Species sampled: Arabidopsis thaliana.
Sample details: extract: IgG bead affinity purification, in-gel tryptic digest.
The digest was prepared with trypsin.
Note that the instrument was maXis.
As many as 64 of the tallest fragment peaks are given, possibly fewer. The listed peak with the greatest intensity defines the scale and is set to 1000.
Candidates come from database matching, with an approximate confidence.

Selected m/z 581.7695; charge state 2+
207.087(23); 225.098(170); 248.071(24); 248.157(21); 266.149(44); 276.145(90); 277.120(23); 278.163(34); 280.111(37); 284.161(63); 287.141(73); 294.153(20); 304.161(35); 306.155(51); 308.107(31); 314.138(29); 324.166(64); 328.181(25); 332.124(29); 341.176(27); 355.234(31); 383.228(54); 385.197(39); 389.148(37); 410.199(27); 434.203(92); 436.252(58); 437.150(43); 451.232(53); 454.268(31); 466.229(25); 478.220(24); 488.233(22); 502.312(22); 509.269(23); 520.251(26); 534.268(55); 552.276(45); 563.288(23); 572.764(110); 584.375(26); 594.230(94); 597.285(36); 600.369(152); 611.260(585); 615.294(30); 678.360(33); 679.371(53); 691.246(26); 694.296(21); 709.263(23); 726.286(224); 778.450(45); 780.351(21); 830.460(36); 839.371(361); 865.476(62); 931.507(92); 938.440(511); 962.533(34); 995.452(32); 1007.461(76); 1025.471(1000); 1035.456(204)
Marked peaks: y2 +ER (304.16), y3 +F (451.23), y4 +C[Carbamidomethyl] (611.26), y5 +D (726.29), y6 +I (839.37), y7 +V (938.44), y8 +S (1025.47), b2 +HS (225.10), b3 +V (324.17), b5 +ID (552.28), y3-NH3 (434.20), y4-NH3 (594.23), y5-NH3 (709.26), y8-H2O (1007.46), b2-H2O (207.09), b3-H2O (306.16), b5-H2O (534.27), b6-H2O (694.30), prec-H2O^2 (572.76), internal-FE (277.12), internal-C[Carbamidomethyl]F-CO (280.11), internal-C[Carbamidomethyl]F (308.11), internal-IDC[Carbamidomethyl] (389.15), internal-C[Carbamidomethyl]FE (437.15)
Top hit: HSVIDC[Carbamidomethyl]FER
Estimated confidence: almost certain
Other contenders: n/a
Modifications: carbamidomethylation on C6
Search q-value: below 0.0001
Precursor neutral mass: 1161.524 Da
Stretches of unproven order: E8-R9